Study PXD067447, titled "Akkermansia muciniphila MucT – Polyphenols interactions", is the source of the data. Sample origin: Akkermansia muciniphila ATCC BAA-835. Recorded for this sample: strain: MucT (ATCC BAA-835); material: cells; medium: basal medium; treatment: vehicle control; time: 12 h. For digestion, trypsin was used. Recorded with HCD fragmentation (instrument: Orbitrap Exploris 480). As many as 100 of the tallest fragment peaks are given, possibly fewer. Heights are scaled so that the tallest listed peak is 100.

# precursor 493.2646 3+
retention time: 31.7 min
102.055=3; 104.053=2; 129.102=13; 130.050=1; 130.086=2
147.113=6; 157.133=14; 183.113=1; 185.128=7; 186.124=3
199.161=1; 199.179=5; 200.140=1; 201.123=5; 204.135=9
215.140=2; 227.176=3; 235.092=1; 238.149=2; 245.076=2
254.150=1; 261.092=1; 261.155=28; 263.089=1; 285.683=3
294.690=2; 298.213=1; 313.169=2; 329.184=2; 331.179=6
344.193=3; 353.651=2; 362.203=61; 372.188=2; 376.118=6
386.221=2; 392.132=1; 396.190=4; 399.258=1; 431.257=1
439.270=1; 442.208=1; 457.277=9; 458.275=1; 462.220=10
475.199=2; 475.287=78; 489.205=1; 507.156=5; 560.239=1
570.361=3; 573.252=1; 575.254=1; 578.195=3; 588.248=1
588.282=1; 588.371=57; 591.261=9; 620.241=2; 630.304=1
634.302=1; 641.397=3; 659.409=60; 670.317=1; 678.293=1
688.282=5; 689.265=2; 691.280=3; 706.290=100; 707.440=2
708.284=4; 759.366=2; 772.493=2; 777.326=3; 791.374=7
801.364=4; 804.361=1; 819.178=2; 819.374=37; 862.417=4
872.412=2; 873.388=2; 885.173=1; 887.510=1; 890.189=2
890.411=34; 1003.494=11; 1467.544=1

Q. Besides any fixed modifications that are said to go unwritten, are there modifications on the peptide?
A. No, none to report.

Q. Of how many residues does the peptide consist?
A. The peptide has 14 residues.

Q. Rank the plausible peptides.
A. KAMMEDIAILTGGK (99%)

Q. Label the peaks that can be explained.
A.
mz,ion
102.06,Imm-E
104.05,Imm-M
129.10,y_1-H2O
130.09,y_1-NH3
147.11,y_1
157.13,int. IA-CO
183.11,b_2-NH3
185.13,int. IA
186.12,y_2-H2O
199.18,int. IL-CO
200.14,b_2
204.14,y_2
215.14,int. LT
227.18,int. IL
235.09,int. MM-CO
238.15,y_5 2+
245.08,int. ED
261.09,int. ME
261.16,y_3
263.09,int. MM
285.68,y_6-H2O 2+
294.69,y_6 2+
298.21,int. IAI
313.17,b_3-H2O
329.18,int. LTGG
331.18,b_3
344.19,y_4-H2O
353.65,b_6 2+
362.20,y_4
376.12,int. MED
392.13,int. MME
399.26,int. AILT
457.28,y_5-H2O
462.22,b_4
475.29,y_5
507.16,int. MMED
570.36,y_6-H2O
573.25,b_5-H2O
588.37,y_6
591.26,b_5
641.40,y_7-H2O
659.41,y_7
678.29,a_6
688.28,b_6-H2O
689.27,b_6-NH3
706.29,b_6
772.49,y_8
791.37,a_7
801.36,b_7-H2O
819.37,b_7
862.42,a_8
873.39,b_8-NH3
890.41,b_8
1003.49,b_9

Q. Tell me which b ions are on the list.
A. b2, b3, b4, b5, b6, b7, b8 and b9.

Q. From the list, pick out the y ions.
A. y1, y2, y3, y4, y5, y6, y7 and y8.